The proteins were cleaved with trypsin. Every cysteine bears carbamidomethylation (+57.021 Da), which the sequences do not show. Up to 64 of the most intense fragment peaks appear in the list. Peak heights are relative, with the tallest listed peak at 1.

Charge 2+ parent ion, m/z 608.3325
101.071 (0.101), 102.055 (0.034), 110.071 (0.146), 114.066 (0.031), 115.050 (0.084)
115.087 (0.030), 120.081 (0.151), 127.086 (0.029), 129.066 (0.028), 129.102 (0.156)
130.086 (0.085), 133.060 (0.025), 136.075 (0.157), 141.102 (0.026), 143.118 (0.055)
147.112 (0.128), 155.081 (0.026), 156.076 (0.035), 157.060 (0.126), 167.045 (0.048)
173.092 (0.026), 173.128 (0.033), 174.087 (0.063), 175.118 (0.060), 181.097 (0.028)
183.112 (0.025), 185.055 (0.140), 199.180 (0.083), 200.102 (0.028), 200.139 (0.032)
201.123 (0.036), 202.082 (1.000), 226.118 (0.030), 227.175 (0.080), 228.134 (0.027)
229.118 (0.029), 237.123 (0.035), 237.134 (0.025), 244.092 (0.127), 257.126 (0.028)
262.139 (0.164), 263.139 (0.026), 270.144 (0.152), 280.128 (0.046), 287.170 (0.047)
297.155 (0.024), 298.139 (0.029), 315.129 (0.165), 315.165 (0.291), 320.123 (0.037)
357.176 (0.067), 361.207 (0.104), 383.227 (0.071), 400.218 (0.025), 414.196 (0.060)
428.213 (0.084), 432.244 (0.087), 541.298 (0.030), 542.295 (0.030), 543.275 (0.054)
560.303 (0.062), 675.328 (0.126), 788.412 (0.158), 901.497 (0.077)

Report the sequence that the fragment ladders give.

The neutral mass of the precursor (m/z 608.3325, 2+) is 1214.650 Da.

The y-ion series, read from the C-terminus, with a start of 19.018 (water plus a proton):
y1 147.112: +128.094 = K
y2 262.139: +115.027 = D
y3 361.207: +99.068 = V
y4 432.244: +71.037 = A
y5 560.303: +128.059 = Q
y6 675.328: +115.025 = D
y7 788.412: +113.084 = L/I
y8 901.497: +113.085 = L/I
Subtracting the last y ion from MH+: 314.16 = a gap that may be K + W (this step gives no order)

The b series is read from the N-terminus and starts from a proton (1.007):
b2 202.082: +201.075 = a gap that may be N + S (this step gives no order)
b3 315.165: +113.083 = L/I

These steps get as far as [201.075 Da]LLLDQAVDK, leaving the gaps open. L is written for L/I.

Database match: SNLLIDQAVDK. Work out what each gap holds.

201.075: SN, 201.075 by calculation
Calculated mass 1214.651 Da; observed 1214.650 Da.

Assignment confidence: confident, 99%
Marked peaks:
* 101.071 = Imm-Q
* 129.102 = y1-18
* 130.086 = y1-17
* 147.112 = y1
* 174.087 = a2
* 185.055 = b2-17
* 199.180 = int LL-28
* 200.102 = int QA
* 200.139 = int NL-28
* 201.123 = int ID-28
* 202.082 = b2
* 227.175 = int LL
* 228.134 = int NL
* 229.118 = int ID
* 244.092 = int DQ
* 262.139 = y2
* 287.170 = a3
* 297.155 = b3-18
* 298.139 = b3-17
* 315.129 = int DQA
* 315.165 = b3
* 357.176 = int IDQ
* 361.207 = y3
* 414.196 = int DQAV
* 428.213 = int IDQA
* 432.244 = y4
* 542.295 = y5-18
* 543.275 = y5-17
* 560.303 = y5
* 675.328 = y6
* 788.412 = y7
* 901.497 = y8